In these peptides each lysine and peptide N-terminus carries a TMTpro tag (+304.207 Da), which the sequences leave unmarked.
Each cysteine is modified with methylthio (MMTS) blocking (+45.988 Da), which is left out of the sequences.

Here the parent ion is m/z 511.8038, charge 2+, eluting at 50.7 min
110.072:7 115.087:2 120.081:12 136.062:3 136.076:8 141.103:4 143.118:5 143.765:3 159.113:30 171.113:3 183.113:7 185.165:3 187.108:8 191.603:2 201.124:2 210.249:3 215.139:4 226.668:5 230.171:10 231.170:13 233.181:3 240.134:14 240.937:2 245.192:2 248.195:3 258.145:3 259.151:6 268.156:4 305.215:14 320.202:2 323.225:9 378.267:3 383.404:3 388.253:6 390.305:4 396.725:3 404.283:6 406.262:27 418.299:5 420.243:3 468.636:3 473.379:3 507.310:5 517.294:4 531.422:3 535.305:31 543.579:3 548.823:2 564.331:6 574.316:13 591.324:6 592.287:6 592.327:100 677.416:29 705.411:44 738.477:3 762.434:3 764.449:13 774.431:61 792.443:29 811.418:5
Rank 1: TEGLSVL
Probability correct: 95%
Runners-up: n/a
PTMs: only the fixed ones
Elemental formula: C39[13C]7H80N8[15N]2O15
Monoisotopic mass: 1021.5980 Da
Mass error: -4.9 ppm
Matched intensity: 74%
From protein: Eukaryotic translation initiation factor 2 subunit 1 (EIF2S1, P05198)
Termini: one end was not made by the enzyme
Residues the ladder does not order: V6-L7
Fragment ions:
- b(3), 592.327
- b(5)-H2O, 774.431
- b(4), 705.411
- b(2), 535.305
- internal SV-CO, 159.113
- a(4), 677.416
- b(5), 792.443
- b(1), 406.262
- cleaved tag, 305.215
- internal GLS-H2O, 240.134
- b(3)-H2O, 574.316
- a(5), 764.449
- y(2), 231.170
- internal SV, 187.108
- internal LS-H2O, 183.113
- a(3), 564.331
- internal GL-CO, 143.118
- a(2), 507.310
- b(2)-H2O, 517.294
- internal GLS, 258.145
- internal GL, 171.113
- a(1), 378.267
- internal LS, 201.124

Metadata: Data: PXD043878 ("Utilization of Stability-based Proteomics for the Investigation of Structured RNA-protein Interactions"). Species of origin: Homo sapiens. LNCaP nuclear lysates treated with RNA ligands; SPROX, TPP or triple helix pulldown; iFASP digestion, TMT 16-plex labelling, offline C18 cleanup; LC-MS/MS on Orbitrap Exploris 480. The sample: strain: LNCaP; material: nuclear lysate. Proteolysis was carried out with trypsin. Instrument: Orbitrap Exploris 480, HCD.